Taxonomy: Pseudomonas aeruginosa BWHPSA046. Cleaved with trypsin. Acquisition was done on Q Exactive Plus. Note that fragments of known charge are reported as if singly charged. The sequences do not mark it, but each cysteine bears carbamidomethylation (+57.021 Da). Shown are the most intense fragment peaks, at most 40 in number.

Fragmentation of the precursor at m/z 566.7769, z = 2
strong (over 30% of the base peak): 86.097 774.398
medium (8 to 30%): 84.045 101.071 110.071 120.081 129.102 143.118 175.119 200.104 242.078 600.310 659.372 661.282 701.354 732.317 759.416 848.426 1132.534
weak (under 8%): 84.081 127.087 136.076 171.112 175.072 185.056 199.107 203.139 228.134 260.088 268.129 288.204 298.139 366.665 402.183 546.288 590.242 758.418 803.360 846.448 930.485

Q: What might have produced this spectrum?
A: DSGVDLEEIR 99%

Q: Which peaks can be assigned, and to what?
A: 84.045 is immonium E-H2O, 86.097 is immonium L/I, 175.072 is a2, 175.119 is y1, 185.056 is b2-H2O, 242.078 is b3-H2O, 260.088 is b3, 288.204 is y2, 546.288 is y4, 659.372 is y5, 774.398 is y6, 930.485 is y8

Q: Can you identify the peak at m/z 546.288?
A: At m/z 546.288: y4, corresponding to the last 4 residues (EEIR), charge 1+.

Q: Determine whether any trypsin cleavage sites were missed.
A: There are none.

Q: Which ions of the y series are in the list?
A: y1, y2, y4, y5, y6 and y8.